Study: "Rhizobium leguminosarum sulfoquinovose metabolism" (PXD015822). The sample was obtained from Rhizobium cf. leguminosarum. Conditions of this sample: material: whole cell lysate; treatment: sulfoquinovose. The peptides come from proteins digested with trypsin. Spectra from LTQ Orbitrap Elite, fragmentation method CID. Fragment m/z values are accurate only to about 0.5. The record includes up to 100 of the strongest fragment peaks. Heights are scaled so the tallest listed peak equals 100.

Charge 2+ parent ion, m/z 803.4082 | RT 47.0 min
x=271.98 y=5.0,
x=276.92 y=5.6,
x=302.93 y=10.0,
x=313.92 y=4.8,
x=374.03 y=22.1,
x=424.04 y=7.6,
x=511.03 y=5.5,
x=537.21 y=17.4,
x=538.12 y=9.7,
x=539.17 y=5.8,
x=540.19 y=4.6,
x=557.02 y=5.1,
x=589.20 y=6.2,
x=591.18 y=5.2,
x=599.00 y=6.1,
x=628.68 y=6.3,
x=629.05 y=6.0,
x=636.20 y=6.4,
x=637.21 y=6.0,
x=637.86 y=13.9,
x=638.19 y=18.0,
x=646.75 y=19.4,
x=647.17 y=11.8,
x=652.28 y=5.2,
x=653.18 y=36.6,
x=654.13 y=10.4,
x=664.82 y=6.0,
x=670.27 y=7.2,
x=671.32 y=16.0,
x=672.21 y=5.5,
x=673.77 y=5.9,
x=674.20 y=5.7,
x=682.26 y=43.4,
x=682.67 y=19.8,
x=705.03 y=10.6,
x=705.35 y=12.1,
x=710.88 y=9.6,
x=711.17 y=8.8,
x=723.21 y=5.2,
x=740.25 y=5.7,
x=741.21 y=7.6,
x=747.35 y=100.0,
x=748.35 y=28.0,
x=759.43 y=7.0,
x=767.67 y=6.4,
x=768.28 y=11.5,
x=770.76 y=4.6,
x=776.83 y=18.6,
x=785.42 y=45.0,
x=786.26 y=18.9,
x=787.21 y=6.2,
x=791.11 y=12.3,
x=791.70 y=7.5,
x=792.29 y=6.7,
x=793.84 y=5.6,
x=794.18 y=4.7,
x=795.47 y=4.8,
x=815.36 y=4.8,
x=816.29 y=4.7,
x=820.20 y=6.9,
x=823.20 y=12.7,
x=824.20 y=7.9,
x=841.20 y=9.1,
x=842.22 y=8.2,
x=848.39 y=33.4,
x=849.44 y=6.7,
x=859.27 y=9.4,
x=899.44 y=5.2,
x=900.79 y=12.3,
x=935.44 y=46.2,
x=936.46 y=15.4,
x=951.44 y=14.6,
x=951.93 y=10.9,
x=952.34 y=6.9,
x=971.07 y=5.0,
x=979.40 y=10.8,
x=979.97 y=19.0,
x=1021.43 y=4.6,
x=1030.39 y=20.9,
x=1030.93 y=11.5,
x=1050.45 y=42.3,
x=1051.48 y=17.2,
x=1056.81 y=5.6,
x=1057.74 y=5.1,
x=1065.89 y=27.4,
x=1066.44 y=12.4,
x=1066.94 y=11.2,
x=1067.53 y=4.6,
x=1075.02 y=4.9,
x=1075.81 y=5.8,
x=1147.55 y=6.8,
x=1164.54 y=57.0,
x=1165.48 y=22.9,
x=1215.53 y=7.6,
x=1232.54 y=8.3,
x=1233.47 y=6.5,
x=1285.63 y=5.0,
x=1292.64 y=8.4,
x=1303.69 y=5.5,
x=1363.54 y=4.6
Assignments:
374.03 → y4 or y7²⁺
537.21 → y5
637.86 → y12-H2O²⁺
646.75 → y12²⁺
653.18 → b6-H2O
671.32 → b6
672.21 → b6 13C
682.26 → y13²⁺
740.25 → b7-H2O
741.21 → b7-NH3
747.35 → y7
748.35 → y7 13C
841.20 → b8-H2O
848.39 → y8
849.44 → y8 13C
859.27 → b8
935.44 → y9
936.46 → y9 13C
1050.45 → y10
1051.48 → y10 13C
1147.55 → y11-NH3
1164.54 → y11
1165.48 → y11 13C
1215.53 → b11-NH3
1232.54 → b11
1233.47 → b11 13C
1292.64 → y12
1363.54 → y13
Putative peptide: ELAQNDSTPLYAGVK
Confidence: very strong
PTMs: none
Molecular formula: C70H112N18O25
Theoretical neutral mass: 1604.8046 Da
Matched intensity: 48%
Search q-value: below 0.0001